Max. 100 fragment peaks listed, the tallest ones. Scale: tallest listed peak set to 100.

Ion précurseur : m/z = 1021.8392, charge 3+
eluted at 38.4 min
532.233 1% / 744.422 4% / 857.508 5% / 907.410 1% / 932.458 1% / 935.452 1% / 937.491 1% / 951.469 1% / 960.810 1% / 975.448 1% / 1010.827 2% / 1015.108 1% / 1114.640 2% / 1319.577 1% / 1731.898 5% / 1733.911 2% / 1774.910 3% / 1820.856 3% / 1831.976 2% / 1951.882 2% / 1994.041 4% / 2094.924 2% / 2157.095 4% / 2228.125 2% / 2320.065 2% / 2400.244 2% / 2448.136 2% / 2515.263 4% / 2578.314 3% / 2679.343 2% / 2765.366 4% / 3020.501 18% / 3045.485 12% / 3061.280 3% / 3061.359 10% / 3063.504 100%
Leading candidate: (carb)-ALDSYDKAYYVGTDSKESGIIQGDLIAK
Certainty: very low, 35%
Explained peaks: [(3063.504, "p"), (1731.898, "y17"), (857.508, "y8"), (1994.041, "y19"), (744.422, "y7"), (2157.095, "y20"), (1820.856, "b16"), (2320.065, "b21"), (2228.125, "y21"), (1114.640, "y11"), (2448.136, "b22"), (975.448, "b17(2+)"), (907.410, "b8")]

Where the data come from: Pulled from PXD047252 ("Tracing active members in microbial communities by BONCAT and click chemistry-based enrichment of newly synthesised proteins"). Organisms in this study: Saccharomyces cerevisiae and Escherichia coli str. K-12 substr. W3110. The sample: extract: newly synthesised protein eluate (amino acid-blocked streptavidin beads). Peptides were produced with trypsin as the protease. The data come from Bruker Daltonics timsTOF series.